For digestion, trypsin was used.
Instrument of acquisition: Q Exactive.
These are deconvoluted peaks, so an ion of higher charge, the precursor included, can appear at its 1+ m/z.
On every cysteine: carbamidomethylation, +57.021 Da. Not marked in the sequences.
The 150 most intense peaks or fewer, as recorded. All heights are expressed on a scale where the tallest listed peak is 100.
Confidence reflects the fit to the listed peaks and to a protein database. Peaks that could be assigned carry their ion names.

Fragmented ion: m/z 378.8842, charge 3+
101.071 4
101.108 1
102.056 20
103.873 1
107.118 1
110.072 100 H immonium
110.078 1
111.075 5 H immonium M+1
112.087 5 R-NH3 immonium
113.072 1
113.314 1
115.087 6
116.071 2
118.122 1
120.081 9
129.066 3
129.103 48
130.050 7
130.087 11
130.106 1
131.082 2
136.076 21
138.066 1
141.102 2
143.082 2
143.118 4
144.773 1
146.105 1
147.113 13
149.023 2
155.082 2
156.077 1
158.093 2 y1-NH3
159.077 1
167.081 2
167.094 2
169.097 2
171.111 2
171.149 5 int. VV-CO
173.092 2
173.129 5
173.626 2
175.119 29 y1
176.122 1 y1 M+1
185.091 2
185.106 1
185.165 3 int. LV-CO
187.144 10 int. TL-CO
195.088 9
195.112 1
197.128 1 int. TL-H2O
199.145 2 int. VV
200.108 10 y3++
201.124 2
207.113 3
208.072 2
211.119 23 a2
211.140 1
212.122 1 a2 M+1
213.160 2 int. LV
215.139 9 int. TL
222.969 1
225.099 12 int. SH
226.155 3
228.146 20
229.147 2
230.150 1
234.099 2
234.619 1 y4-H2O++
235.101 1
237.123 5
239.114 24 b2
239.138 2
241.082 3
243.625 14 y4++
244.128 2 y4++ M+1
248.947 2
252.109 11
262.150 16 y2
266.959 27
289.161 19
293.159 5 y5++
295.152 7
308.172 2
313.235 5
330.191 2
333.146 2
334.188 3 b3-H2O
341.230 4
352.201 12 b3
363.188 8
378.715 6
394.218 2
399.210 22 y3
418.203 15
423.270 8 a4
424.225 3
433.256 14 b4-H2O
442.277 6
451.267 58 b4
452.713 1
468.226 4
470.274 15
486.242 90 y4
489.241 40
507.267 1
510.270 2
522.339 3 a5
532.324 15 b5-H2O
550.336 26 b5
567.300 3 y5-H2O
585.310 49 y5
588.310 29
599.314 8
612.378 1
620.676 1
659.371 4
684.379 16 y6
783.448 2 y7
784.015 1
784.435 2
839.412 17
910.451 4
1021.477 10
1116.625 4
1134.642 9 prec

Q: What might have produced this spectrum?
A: HTLVVVSHSR
Conf.: 0.99

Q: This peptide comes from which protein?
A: ABC transporter, putative (Tb10.70.4330, Q38BS9), residues 395 to 404.

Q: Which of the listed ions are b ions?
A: b2, b3, b4 and b5.

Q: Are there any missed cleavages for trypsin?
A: The peptide contains none.